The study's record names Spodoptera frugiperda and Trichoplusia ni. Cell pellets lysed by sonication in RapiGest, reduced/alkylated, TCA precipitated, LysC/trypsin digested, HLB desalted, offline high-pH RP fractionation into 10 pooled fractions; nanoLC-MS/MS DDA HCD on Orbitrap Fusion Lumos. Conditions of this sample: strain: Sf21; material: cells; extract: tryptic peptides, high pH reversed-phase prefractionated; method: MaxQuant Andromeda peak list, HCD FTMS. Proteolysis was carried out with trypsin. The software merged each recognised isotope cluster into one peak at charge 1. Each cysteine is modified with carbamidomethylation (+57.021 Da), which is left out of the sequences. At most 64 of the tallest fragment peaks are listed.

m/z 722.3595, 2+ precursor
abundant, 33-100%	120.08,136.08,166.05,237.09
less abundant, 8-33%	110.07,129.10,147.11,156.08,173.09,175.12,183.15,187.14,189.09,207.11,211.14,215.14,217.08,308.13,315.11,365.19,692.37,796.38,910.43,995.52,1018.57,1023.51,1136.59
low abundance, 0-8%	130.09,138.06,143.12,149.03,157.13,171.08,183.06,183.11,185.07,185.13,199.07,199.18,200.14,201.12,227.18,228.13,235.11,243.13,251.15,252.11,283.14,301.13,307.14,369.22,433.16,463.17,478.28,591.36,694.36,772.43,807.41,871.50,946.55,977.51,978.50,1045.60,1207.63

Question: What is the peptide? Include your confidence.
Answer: {"SESEILHNILAAM[Oxidation]": "98%"}

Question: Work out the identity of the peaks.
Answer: 166.05 is y_1 | 237.09 is y_2 | 910.43 is b_8 | 110.07 is H immonium | 173.09 is y_2-CH4SO | 1023.51 is b_9 | 217.08 is b_2 | 995.52 is a_9 | 189.09 is a_2 | 796.38 is b_7 | 308.13 is y_3 | 365.19 is int. LHN | 1136.59 is b_10 | 478.28 is int. ILHN | 1207.63 is b_11 | 199.07 is b_2-H2O | 433.16 is b_4

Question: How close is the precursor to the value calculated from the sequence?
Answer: The calculated m/z equals 722.3610; accordingly, the error equals -2.1 ppm.

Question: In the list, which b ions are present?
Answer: b2, b4, b7, b8, b9, b10 and b11.

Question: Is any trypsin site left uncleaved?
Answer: Missed cleavages: none.

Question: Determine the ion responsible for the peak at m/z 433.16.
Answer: The identity of the m/z 433.16 peak is b_4: the first 4 residues (SESE), charge 1+.